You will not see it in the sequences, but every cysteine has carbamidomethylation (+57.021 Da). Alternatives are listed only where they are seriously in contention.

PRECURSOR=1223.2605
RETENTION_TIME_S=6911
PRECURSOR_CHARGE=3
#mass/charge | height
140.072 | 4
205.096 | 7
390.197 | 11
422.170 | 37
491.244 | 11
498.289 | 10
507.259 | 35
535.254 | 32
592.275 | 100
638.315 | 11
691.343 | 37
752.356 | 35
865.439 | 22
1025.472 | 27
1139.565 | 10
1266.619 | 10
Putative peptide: [-17.0265]-QYFIGVLDIAGFEIFDFNSLEQLCINFTNEK
How sure: fairly confident, 90%
Other possibilities: none
Theoretical neutral mass: 3666.7592 Da; Error: +0.1 ppm; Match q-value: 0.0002; Measured neutral mass: 3666.760 Da; Order not shown by the fragments: Q1-F3, L7-E21, Q22-L23, N29-K31
Identified fragments: 205.10 int(GF), 390.20 y3, 422.17 b3, 491.24 y4, 507.26 a4, 535.25 b4, 592.28 b5, 638.32 y5, 691.34 b6, 752.36 y6, 865.44 y7, 1025.47 y8, 1266.62 y10

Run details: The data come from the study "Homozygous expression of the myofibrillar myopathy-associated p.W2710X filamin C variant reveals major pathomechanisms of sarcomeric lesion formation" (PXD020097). Material from Mus musculus was analysed. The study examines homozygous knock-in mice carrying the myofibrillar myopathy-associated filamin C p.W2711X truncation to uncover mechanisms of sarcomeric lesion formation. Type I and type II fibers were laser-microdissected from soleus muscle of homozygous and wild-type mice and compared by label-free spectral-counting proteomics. The sample: material: soleus muscle fiber sarcoplasm, laser-microdissected; extract: tryptic digest. Digestion was done with trypsin. Instrument: Q Exactive.